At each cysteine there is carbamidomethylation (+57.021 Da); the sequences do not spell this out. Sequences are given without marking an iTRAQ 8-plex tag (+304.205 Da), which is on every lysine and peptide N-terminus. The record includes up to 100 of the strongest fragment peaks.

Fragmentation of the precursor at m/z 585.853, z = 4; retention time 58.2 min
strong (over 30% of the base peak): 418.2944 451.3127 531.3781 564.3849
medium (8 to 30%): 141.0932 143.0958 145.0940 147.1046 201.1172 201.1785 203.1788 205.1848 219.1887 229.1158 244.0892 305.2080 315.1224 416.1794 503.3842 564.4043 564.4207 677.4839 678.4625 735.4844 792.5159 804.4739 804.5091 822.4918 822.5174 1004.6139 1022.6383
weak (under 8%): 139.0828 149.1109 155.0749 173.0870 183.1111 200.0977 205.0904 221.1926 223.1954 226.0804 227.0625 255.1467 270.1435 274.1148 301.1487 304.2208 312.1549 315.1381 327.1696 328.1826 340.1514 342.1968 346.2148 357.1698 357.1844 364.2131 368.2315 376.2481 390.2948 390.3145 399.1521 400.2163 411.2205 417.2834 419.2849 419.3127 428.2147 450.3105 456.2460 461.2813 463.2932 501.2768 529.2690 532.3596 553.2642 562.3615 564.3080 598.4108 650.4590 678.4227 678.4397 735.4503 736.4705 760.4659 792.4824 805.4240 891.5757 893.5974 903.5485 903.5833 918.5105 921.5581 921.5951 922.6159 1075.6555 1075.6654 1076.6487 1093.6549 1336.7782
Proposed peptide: LIFGSVTAQDLVDIIK, probability 99%
Modifications: only the fixed ones | Elemental formula: C94[13C]14H182N24[15N]2O30 | Monoisotopic mass: 2339.3926 Da | Explained intensity: 42% | Observed mass: 2339.383 Da | Stretches of unproven order: Q9-L11
Annotated peaks: 451.3127 is y1 +K; 564.4043 is y2 +I; 677.4839 is y3 +I; 792.5159 is y4 +D; 891.5757 is y5 +V; 418.2944 is b1 +L; 531.3781 is b2 +I; 678.4397 is b3 +F; 735.4844 is b4 +G; 822.4918 is b5 +S; 921.5581 is b6 +V; 1022.6383 is b7 +T; 1093.6549 is b8 +A; 903.5485 is b6-H2O; 1004.6139 is b7-H2O; 1075.6555 is b8-H2O; 390.2948 is a1; 503.3842 is a2; 650.4590 is a3; 301.1487 is int TAQ; 328.1826 is int DLV; 400.2163 is int VTAQ; 428.2147 is int AQDL; 456.2460 is int QDLV

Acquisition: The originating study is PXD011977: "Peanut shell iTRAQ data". The sample material stems from Arachis hypogaea. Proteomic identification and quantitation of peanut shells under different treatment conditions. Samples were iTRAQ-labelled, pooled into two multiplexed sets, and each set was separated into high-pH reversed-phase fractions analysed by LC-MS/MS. The sample: run type: fraction series; material: shell; extract: high-pH reversed-phase peptide fraction; itraq channels: mixed treatment conditions. Cleaved with trypsin. Acquisition instrument: TripleTOF 5600.